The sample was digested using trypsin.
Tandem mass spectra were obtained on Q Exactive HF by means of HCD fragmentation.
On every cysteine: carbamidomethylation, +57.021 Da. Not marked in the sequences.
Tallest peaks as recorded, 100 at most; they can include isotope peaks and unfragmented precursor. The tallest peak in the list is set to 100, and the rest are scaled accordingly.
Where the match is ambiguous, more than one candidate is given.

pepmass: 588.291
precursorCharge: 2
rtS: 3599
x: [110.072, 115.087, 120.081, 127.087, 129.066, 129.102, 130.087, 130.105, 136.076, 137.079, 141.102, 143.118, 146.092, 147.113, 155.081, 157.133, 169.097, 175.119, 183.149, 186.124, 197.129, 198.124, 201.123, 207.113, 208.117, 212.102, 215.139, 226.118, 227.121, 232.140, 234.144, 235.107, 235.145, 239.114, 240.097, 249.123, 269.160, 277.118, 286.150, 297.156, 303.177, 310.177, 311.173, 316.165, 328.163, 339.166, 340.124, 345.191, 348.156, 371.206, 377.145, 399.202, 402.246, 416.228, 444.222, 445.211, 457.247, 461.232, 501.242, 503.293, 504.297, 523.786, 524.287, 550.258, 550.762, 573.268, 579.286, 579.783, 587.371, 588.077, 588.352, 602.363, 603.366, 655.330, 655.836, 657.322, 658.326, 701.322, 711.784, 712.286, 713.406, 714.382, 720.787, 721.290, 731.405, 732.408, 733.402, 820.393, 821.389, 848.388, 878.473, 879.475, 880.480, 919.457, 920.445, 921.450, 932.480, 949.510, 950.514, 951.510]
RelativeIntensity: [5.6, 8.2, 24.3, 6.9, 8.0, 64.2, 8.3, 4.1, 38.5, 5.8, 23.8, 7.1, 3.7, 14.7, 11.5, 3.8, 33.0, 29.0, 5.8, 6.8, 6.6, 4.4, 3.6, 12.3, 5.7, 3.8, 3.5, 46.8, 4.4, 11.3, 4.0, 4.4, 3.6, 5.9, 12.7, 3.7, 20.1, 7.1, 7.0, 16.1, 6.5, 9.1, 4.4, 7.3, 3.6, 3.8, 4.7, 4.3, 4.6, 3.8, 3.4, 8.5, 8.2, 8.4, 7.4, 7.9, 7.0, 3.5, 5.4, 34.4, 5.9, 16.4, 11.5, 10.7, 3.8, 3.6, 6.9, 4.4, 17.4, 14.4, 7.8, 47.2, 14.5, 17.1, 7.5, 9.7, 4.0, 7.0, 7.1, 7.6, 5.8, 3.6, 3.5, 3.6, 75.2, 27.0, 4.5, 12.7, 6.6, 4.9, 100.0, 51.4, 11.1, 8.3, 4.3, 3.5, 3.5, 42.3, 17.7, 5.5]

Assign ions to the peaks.
147.113: y1; 310.177: y2; 457.247: y3; 657.322: y5; 820.393: y6; 919.457: y7; 129.102: y1-H2O; 130.087: y1-NH3; 239.114: b2-H2O; 240.097: b2-NH3; 339.166: b3-NH3; 501.242: b4-H2O; 573.268: b5-NH3; 701.322: b6-H2O; 848.388: b7-H2O; 579.286: precursor-H2O++; 120.081: immonium F; 136.076: immonium Y; 130.105: y1-H2O iso1; 137.079: immonium Y iso1; 579.783: precursor-H2O++ iso1; 658.326: y5 iso1; 821.389: y6 iso1

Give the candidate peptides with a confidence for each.
1. QQVYAEFYK, high

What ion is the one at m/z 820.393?
The identity of the m/z 820.393 peak is y6: the last 6 residues (YAEFYK), charge 1+.

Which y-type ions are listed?
y1, y2, y3, y5, y6 and y7.